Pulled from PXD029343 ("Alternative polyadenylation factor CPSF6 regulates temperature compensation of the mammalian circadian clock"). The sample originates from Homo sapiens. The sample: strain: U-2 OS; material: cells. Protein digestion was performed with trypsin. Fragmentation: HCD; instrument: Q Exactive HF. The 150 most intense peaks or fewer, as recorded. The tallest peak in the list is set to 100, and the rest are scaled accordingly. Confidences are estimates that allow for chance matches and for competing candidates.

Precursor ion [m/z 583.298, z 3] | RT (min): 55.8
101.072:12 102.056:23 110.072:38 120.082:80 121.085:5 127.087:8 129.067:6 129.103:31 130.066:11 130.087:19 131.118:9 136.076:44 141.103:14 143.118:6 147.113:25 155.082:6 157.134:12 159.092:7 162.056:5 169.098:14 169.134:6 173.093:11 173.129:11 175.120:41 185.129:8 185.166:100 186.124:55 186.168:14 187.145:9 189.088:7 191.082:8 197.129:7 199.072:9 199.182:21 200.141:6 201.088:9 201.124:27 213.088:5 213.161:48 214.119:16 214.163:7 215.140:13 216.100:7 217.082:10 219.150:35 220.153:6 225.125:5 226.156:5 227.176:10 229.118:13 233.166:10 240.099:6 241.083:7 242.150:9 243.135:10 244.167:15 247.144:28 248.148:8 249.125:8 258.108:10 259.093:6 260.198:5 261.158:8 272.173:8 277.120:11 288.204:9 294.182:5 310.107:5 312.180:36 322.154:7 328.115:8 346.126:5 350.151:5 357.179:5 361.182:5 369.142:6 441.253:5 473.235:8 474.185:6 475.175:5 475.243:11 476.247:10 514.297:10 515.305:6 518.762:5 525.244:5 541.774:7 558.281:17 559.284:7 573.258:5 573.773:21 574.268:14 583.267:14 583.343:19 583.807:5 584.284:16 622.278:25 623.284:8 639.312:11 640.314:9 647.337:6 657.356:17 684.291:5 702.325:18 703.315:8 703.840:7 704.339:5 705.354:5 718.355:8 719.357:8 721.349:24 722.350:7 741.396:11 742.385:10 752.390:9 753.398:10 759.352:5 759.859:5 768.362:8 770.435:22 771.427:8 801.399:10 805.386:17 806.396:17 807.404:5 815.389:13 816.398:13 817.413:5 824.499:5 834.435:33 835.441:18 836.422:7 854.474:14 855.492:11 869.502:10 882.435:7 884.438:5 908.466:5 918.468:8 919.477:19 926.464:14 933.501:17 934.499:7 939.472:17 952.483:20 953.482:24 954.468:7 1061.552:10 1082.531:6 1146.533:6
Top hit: VLESEEQVLVM[Oxidation]YHR
Posterior probability: 99%
Next best: -
Elemental formula: C76H122N20O25S
Calculated mass: 1746.8611 Da
Explained intensity: 34%
Bond coverage: 11 of 13
Source protein: Cullin-2 (CUL2, Q13617)
Position in protein: 76-89
Organism: Homo sapiens
Stretches of unproven order: V1-L2, S4-E5
Peak assignments: 101.072: Q immonium, 102.056: E immonium, 110.072: H immonium, 136.076: Y immonium, 175.120: y1, 185.166: a2, 186.168: a2 iso1, 213.161: b2, 214.163: b2 iso1, 312.180: y2, 328.115: internal-ESE-H2O, 346.126: internal-ESE, 357.179: internal-EQV, 361.182: y5^2+, 474.185: internal-SEEQ, 475.243: y3, 558.281: b5, 559.284: b5 iso1, 622.278: y4, 623.284: y4 iso1, 703.840: y11^2+, 704.339: y11^2+ iso1, 721.349: y5, 722.350: y5 iso1, 759.352: y12-H2O^2+, 759.859: y12-NH3^2+, 768.362: y12^2+, 770.435: y6-CH4SO, 815.389: b7, 816.398: b7 iso1, 817.413: y6-NH3, 834.435: y6, 835.441: y6 iso1, 869.502: y7-CH4SO, 933.501: y7, 934.499: y7 iso1, 1061.552: y8